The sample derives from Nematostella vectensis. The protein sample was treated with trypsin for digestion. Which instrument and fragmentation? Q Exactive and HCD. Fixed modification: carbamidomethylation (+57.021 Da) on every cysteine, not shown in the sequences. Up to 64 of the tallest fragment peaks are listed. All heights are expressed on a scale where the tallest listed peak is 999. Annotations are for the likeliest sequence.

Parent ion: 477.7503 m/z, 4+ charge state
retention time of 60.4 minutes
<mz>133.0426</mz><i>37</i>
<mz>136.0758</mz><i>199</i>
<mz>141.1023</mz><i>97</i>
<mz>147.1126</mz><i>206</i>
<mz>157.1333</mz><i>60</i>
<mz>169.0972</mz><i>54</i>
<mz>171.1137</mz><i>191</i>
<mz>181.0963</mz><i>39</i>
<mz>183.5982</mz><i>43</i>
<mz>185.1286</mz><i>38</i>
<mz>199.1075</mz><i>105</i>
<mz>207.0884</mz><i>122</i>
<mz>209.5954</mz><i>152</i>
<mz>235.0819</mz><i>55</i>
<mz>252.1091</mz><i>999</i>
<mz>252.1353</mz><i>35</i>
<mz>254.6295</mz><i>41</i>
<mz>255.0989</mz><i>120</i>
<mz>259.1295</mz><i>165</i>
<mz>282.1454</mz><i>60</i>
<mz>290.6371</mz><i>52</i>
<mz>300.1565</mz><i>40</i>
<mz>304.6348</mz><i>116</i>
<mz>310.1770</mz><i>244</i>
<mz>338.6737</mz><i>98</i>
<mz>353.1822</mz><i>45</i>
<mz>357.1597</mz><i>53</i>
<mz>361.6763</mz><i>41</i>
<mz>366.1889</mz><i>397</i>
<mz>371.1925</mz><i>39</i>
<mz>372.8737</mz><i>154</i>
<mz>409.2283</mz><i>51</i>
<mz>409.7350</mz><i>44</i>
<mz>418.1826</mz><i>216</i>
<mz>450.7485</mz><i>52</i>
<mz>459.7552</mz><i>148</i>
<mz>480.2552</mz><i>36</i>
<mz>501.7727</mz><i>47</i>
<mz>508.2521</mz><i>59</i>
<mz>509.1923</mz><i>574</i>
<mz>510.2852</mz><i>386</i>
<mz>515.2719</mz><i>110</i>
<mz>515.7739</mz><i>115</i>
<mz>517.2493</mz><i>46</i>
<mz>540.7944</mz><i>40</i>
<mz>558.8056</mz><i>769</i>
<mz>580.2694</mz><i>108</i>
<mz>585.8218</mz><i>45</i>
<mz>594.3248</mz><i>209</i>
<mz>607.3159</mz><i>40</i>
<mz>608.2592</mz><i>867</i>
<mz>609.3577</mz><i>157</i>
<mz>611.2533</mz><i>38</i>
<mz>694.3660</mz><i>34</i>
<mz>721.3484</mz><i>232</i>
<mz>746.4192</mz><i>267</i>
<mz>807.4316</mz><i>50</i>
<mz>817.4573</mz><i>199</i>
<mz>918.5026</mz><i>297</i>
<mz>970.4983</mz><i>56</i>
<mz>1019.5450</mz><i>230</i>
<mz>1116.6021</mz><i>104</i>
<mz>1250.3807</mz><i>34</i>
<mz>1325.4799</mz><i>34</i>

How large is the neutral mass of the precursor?
M = (m/z − 1.00728) × 4 = 1906.972 Da.

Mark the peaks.
147.1126 y1 +K | 310.1770 y2 +Y | 510.2852 y4 +SL | 609.3577 y5 +V | 746.4192 y6 +H | 817.4573 y7 +A | 409.2283 y7++ | 918.5026 y8 +T | 459.7552 y8++ | 1019.5450 y9 +T | 1116.6021 y10 +P | 558.8056 y10++ | 372.8737 y10+++ | 594.3248 y11++ +A | 252.1091 b2 +HN | 509.1923 b4 +PC | 255.0989 b4++ | 608.2592 b5 +V | 304.6348 b5++ | 721.3484 b6 +L | 450.7485 y8-H2O++ | 501.7727 y9-NH3++ | 235.0819 b2-NH3 | 580.2694 a5 | 141.1023 int(AP-CO) | 157.1333 int(LA-CO) | 169.0972 int(AP) | 171.1137 int(PT-CO) | 181.0963 int(PT-H2O) | 185.1286 int(LA) | 199.1075 int(PT) | 282.1454 int(PTT-H2O) | 300.1565 int(PTT) | 357.1597 int(PCV) | 371.1925 int(APTT) | 508.2521 int(PTTAH) | 607.3159 int(PTTAHV) | 133.0426 imm C(cam) | 136.0758 imm Y

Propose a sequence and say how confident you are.
HNPCVLAPTTAHVSLYK
Match confidence: 0.99
Other candidates: none found

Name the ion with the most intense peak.
The ion b2 accounts for m/z 252.1091: the first 2 residues (HN), charge 1+.

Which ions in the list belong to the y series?
y1, y2, y4, y5, y6, y7, y8, y9, y10 and y11.